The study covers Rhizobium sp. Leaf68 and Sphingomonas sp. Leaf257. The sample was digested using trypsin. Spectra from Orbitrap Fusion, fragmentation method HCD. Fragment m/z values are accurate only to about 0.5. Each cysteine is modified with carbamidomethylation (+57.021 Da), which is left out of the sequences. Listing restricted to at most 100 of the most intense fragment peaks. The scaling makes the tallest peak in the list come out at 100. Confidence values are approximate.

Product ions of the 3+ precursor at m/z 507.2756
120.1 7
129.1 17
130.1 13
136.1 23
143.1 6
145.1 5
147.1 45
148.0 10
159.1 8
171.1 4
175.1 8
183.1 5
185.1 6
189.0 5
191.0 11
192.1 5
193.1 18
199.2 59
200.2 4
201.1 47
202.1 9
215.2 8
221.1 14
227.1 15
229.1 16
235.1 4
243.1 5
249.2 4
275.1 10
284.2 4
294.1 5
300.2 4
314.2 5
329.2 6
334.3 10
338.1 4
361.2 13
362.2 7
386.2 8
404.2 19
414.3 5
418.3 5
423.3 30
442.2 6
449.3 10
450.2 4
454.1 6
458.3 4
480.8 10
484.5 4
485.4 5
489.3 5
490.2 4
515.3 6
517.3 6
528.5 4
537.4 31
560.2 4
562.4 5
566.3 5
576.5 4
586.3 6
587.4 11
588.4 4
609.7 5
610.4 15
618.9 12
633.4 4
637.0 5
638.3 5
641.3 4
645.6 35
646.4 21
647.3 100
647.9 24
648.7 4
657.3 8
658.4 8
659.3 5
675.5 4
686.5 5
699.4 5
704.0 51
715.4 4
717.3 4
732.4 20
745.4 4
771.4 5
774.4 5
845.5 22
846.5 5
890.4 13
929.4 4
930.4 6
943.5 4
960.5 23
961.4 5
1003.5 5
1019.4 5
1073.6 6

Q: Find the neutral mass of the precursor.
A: Computed: 1518.805 Da. Method: (m/z − 1.00728) × 3.

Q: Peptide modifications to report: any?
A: No, none.

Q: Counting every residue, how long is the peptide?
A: Number of residues: 14.

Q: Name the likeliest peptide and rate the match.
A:
  ILGYLDIGRDEGAK, probability 99%

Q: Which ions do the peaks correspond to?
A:
  647.3 y12++
  199.2 a2
  704.0 y13++
  201.1 y2-NH3
  147.1 y1
  537.4 y10++
  423.3 y8++ or b8++
  136.1 Imm-Y
  960.5 y9
  845.5 y8 or b8
  732.4 y7
  404.2 y4
  129.1 y1-H2O
  227.1 b2
  618.9 y11++
  480.8 y9++
  275.1 y3
  658.4 y6-NH3 or b6-NH3
  1073.6 y10
  961.4 y9 M+1
  284.2 b3